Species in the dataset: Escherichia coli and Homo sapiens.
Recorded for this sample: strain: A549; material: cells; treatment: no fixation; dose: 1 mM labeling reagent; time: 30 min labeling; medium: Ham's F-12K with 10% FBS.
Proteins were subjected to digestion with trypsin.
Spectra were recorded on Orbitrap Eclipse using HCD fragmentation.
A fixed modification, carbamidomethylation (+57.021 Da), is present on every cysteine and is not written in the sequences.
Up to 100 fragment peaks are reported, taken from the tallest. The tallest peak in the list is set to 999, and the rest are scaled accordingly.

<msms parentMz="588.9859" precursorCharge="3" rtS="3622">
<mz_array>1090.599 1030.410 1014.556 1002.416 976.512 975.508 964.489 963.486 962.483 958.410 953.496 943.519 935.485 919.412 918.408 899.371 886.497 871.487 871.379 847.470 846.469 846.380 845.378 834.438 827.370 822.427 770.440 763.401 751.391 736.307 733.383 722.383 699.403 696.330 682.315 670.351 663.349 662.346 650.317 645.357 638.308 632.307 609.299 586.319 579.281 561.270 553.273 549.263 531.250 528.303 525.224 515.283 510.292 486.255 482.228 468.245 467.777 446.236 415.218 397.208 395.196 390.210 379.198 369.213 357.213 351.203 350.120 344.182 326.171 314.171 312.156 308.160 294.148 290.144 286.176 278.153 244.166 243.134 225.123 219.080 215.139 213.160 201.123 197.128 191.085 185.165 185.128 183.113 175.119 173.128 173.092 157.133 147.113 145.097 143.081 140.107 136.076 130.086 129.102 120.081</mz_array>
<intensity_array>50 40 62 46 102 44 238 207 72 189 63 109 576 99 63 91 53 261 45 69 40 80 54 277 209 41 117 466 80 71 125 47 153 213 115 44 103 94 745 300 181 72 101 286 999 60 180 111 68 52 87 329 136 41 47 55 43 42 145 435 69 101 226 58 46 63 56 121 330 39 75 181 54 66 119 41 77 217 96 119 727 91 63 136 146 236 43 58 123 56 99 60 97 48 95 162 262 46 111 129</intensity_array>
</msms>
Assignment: MGHAGAIIAGGK(prop)GGAK(prop)EK - weak, 40%; else none of these - weak, 60%
Measured neutral mass: 1763.936 Da
Peak annotations: 129.102 = y1-H2O, 130.086 = y1-NH3, 147.113 = y1, 525.224 = b6, 638.308 = b7, 645.357 = y6, 733.383 = b8-H2O, 751.391 = b8, 822.427 = b9, 886.497 = y8, 943.519 = y9, 1014.556 = y10